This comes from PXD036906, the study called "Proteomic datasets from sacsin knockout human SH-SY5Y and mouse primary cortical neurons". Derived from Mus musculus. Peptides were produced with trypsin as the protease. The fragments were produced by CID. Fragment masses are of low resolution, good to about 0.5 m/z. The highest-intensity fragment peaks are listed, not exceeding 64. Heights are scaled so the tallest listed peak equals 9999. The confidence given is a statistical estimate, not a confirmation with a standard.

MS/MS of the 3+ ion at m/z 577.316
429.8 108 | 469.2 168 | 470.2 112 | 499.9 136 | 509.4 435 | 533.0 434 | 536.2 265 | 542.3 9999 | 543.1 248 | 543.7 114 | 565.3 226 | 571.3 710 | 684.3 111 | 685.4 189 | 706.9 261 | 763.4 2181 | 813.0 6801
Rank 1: [+229.1629]-LATPTYGDLNHLVS
Chance of being right: 85%
Chemical formula: C75[13C]4H125N18[15N]O24 | Share of listed intensity explained: 43% | Cleavages seen: 4 of 13 | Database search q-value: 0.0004 | Protein match: Tubulin beta-3 chain (Tubb3, Q9ERD7) | Residues: 217-230 | Termini: one end was not made by the enzyme | Order taken from the database: L1-T5, Y6-H11
Fragment ions: b13^2 (813.0) | b12^2 (763.4) | y9^2 (509.4) | b11^2 (706.9)